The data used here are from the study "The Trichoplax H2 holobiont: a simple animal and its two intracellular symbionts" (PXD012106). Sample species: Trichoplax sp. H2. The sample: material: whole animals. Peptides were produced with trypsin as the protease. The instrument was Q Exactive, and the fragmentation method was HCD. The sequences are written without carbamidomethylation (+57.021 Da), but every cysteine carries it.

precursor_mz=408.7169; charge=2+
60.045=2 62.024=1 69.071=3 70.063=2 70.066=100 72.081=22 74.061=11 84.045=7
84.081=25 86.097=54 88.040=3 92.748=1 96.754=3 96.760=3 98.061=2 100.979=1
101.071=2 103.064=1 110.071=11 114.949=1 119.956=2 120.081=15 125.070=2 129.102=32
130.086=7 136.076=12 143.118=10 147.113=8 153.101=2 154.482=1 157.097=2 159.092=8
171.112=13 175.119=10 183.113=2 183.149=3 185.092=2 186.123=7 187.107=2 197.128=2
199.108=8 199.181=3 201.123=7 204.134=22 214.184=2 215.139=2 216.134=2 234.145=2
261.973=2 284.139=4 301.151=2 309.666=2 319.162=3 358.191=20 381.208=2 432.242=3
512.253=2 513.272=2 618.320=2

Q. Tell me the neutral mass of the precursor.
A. Computed: 815.419 Da. Method: (m/z − 1.00728) × 2.

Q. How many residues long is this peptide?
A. The peptide is 7 residues long.

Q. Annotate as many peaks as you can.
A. 70.066 -> imm. P, 86.097 -> imm. L/I, 129.102 -> y1-H2O, 84.081 -> imm. K-NH3, 204.134 -> y2, 358.191 -> y6++, 171.112 -> a2, 74.061 -> a1, 147.113 -> y1, 199.108 -> b2, 159.092 -> imm. W, 186.123 -> y2-H2O, 130.086 -> y1-NH3, 284.139 -> internal-PW, 432.242 -> y4, 319.162 -> y3, 88.040 -> imm. D, 618.320 -> y5, 512.253 -> internal-PWLD, 301.151 -> y3-H2O, 187.107 -> y2-NH3, 309.666 -> y5++

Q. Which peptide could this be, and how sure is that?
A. TPWLDGK (0.99)